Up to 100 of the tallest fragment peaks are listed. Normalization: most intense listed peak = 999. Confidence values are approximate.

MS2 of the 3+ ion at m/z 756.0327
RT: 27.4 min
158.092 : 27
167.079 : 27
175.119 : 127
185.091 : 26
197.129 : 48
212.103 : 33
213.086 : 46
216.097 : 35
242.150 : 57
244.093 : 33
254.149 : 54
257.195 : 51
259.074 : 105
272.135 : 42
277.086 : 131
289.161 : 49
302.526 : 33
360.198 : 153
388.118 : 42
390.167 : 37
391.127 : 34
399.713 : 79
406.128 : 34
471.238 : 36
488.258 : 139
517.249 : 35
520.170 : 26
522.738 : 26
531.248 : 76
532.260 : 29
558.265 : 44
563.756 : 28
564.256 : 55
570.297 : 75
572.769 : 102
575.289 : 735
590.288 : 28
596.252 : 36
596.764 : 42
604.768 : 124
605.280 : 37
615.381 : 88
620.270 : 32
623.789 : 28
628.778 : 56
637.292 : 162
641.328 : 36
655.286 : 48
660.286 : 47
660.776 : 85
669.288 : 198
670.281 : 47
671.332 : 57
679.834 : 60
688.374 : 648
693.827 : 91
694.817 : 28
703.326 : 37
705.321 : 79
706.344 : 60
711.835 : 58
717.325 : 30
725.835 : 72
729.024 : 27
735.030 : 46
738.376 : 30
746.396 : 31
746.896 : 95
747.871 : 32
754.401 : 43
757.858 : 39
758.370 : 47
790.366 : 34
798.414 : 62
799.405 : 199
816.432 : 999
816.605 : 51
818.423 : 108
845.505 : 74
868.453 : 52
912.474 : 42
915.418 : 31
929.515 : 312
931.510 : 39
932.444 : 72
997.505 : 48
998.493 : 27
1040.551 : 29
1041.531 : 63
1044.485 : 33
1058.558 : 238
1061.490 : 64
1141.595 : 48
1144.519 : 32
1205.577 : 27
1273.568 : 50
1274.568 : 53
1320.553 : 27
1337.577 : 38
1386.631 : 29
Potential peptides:
1. KKM[Oxidation]EGDLNEM[Oxidation]EIQLSQANR	99%
PTMs: oxidation on M3 and oxidation on M10; Calculated monoisotopic mass: 2265.0729 Da; Error: +1.5 ppm; Explained intensity: 71%; Backbone bonds with an ion: 14 of 18; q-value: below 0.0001; Stretches of unproven order: M3-G5, L7-N8
Matched peaks: y1-NH3 = 158.092, y1 = 175.119, int. SQ = 216.097, int. IQ = 242.150, int. NE = 244.093, b2 = 257.195, int. M[Oxidation]E-H2O = 259.074, y2-NH3 = 272.135, int. M[Oxidation]E = 277.086, y2 = 289.161, y3 = 360.198, int. EM[Oxidation]E-H2O = 388.118, int. M[Oxidation]EI = 390.167, int. NEM[Oxidation] = 391.127, y7-H2O++ = 399.713, int. EM[Oxidation]E = 406.128, y4-NH3 = 471.238, y4 = 488.258, int. NEM[Oxidation]E = 520.170, b9-NH3++ = 522.738, b9++ = 531.248, y5-NH3 = 558.265, y5 = 575.289, b5 = 590.288, b10-NH3++ = 596.252, b10++ = 604.768, b6-CH4SO = 641.328, b11-H2O++ = 660.286, b11-NH3++ = 660.776, b11++ = 669.288, y6 = 688.374, b6 = 705.321, b12-NH3++ = 717.325, b12++ = 725.835, y7-H2O = 798.414, y7-NH3 = 799.405, y7 = 816.432, b8-CH4SO = 868.453, b8-NH3 = 915.418, y8 = 929.515, b8 = 932.444, y9-H2O = 1040.551, y9-NH3 = 1041.531, y9 = 1058.558, b9 = 1061.490, y10-CH4SO = 1141.595, y10 = 1205.577, b11-CH4SO = 1273.568, b11-CH4SO iso1 = 1274.568, b11-NH3 = 1320.553, b11 = 1337.577

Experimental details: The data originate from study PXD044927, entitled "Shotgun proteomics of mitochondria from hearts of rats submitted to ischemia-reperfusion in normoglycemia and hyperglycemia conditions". Source species: Rattus norvegicus. Study of how hyperglycemia affects heart sensitivity to ischemia-reperfusion. Isolated rat hearts were perfused ex vivo with normoglycemic or hyperglycemic Krebs-Henseleit buffer and submitted to ischemia-reperfusion, and cardiac mitochondria were analysed by label-free shotgun proteomics. Sample conditions: material: cardiac mitochondria; treatment: ex vivo ischemia-reperfusion; medium: hyperglycemic Krebs-Henseleit buffer. Peptides were produced with trypsin as the protease. The instrument was Q Exactive HF.